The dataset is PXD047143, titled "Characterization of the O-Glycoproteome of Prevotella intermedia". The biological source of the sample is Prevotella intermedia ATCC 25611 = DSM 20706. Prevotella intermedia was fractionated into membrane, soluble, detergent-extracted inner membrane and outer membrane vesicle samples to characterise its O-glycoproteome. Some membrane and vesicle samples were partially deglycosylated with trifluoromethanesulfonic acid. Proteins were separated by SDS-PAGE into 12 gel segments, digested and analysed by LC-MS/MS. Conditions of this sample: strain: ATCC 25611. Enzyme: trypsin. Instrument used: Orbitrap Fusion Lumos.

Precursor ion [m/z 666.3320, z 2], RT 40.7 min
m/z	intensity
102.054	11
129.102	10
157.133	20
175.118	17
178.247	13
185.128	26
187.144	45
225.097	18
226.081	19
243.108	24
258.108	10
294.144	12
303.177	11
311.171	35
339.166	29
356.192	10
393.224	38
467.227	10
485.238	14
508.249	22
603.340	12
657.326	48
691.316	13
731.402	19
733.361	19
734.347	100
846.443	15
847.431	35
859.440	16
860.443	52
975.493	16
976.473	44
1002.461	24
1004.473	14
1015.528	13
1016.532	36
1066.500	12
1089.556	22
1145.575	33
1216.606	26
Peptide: QNIELPEN(deam)AFR
P(correct): 99%
Molecular formula: C58H90N16O20; Precursor mass error: -1.7 ppm; Share of listed intensity explained: 48%; Bonds covered: 7 of 10
Peaks accounted for:
* 102.054 = E immonium
* 175.118 = y1
* 225.097 = b2-H2O
* 226.081 = b2-NH3
* 243.108 = b2
* 339.166 = b3-NH3
* 356.192 = b3
* 393.224 = y3
* 467.227 = b4-H2O
* 485.238 = b4
* 508.249 = y4
* 657.326 = precursor-H2O(2+)
* 734.347 = y6
* 847.431 = y7
* 976.473 = y8
* 1089.556 = y9